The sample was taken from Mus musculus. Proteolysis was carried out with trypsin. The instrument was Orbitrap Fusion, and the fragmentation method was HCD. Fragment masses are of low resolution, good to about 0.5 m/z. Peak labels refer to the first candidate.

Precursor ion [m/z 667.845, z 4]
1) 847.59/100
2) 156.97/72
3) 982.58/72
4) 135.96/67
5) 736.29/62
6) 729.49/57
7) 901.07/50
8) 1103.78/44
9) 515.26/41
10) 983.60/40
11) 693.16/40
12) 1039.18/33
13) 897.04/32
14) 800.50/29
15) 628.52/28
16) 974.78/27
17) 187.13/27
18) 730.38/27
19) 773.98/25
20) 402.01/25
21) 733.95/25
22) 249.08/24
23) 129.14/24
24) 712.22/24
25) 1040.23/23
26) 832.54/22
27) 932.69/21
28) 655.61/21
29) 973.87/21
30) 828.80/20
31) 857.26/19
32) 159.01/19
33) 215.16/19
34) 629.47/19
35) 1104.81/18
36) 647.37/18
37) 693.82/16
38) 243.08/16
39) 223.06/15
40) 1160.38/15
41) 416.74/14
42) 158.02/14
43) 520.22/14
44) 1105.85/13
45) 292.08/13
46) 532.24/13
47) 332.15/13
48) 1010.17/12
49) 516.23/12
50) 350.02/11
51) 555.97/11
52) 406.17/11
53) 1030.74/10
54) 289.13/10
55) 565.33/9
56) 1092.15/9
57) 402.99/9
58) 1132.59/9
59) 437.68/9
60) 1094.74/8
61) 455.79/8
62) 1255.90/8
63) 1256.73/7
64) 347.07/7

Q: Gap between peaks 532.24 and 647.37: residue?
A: The gap is 115.13, which matches aspartate (D), residue mass 115.03.

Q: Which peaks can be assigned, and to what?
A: 532.24 -> y4; 647.37 -> y5; 832.54 -> y7; 416.74 -> y7++; 520.22 -> y13+++; 901.07 -> y15++; 655.61 -> y16+++; 1039.18 -> y17++; 693.16 -> y17+++; 1103.78 -> y18++; 736.29 -> y18+++; 1160.38 -> y19++; 773.98 -> y19+++; 857.26 -> y21+++; 187.13 -> b2; 350.02 -> b3; 156.97 -> y1-H2O; 515.26 -> y4-NH3; 332.15 -> b3-H2O; 159.01 -> a2; 982.58 -> b8 or y16++; 135.96 -> imm(Y); 516.23 -> y4-NH3 isotope

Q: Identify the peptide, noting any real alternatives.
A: VSYLEIYNEEVRDLLGKDQTQR
Match probability: 99%

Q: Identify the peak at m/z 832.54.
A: At m/z 832.54 the ion is y7, which denotes the last 7 residues (GKDQTQR), charge 1+.

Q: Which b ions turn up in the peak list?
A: b2 and b3.

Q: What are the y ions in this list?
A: y4, y5, y7, y13, y15, y16, y17, y18, y19 and y21.

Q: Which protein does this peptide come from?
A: Kinesin-like protein KIF3A (Kif3a, P28741), residues 147 to 168.